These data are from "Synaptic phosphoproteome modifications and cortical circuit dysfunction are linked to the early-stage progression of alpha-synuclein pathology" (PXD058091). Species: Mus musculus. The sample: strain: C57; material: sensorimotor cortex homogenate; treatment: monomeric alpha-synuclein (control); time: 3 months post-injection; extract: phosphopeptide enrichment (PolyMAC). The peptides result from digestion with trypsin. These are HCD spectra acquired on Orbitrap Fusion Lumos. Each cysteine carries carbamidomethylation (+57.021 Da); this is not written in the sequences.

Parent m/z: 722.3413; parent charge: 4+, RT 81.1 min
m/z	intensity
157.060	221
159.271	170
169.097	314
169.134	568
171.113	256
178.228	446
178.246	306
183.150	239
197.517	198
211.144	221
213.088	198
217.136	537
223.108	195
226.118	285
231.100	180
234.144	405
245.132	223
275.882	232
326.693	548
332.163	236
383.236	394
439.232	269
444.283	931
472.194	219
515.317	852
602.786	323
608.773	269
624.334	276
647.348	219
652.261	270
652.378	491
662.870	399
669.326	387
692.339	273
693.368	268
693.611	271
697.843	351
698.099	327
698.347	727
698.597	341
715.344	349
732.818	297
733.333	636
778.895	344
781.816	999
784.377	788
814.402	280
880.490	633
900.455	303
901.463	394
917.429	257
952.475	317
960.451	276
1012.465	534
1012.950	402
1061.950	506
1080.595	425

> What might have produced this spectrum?
LMGQRES[Phospho]PAHDMEPFSIDLHAPLSK (confident, 99%)

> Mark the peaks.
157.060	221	n/a
159.271	170	n/a
169.097	314	int PA
169.134	568	n/a
171.113	256	n/a
178.228	446	n/a
178.246	306	n/a
183.150	239	int PL-CO
197.517	198	n/a
211.144	221	int PL
213.088	198	n/a
217.136	537	a2
223.108	195	n/a
226.118	285	n/a
231.100	180	n/a
234.144	405	y2
245.132	223	b2
275.882	232	n/a
326.693	548	y6++
332.163	236	int PFS
383.236	394	y7++
439.232	269	n/a
444.283	931	y4
472.194	219	n/a
515.317	852	y5
602.786	323	b11-H3PO4++
608.773	269	n/a
624.334	276	n/a
647.348	219	n/a
652.261	270	n/a
652.378	491	y6
662.870	399	y12++
669.326	387	n/a
692.339	273	n/a
693.368	268	n/a
693.611	271	n/a
697.843	351	p-H3PO4++++
698.099	327	p-H3PO4++++ M+1
698.347	727	p-H3PO4++++ M+2
698.597	341	p-H3PO4++++ M+3
715.344	349	b6
732.818	297	b13-H3PO4++
733.333	636	n/a
778.895	344	n/a
781.816	999	b13++
784.377	788	b7-H3PO4
814.402	280	n/a
880.490	633	y8
900.455	303	n/a
901.463	394	n/a
917.429	257	n/a
952.475	317	b9-H3PO4
960.451	276	n/a
1012.465	534	b18-H3PO4++
1012.950	402	n/a
1061.950	506	n/a
1080.595	425	y10

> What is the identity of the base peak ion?
The m/z 781.816 peak is b13++, meaning the first 13 residues (LMGQRESPAHDME), charge 2+.